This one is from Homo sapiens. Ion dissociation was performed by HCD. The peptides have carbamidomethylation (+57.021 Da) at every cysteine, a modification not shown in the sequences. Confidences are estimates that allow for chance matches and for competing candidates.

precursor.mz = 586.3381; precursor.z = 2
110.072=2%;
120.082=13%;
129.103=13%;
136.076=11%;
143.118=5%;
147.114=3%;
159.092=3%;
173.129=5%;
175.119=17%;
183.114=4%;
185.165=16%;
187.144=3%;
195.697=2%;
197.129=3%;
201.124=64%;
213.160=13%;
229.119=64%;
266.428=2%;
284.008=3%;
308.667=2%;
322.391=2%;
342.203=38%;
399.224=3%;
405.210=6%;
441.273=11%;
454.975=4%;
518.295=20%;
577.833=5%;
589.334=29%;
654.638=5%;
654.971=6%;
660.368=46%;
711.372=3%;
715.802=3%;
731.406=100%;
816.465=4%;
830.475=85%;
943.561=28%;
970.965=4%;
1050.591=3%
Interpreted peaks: 175.119 is y1; 405.210 is y3; 518.295 is y4; 589.334 is y5; 660.368 is y6; 731.406 is y7; 830.475 is y8; 943.561 is y9; 229.119 is b2; 342.203 is b3; 441.273 is b4; 201.124 is a2; 185.165 is internal-IV-CO; 213.160 is internal-IV
Best hit: DIIVAAALTER 99%
Mass error: +0.7 ppm; Intensity explained: 82%; Protein match: Probable serine carboxypeptidase CPVL (CPVL, Q9H3G5); Residues: 388-398; Organism: Homo sapiens; Neutral mass: 1170.662 Da; Order not shown by the fragments: D1-I2, T9-E10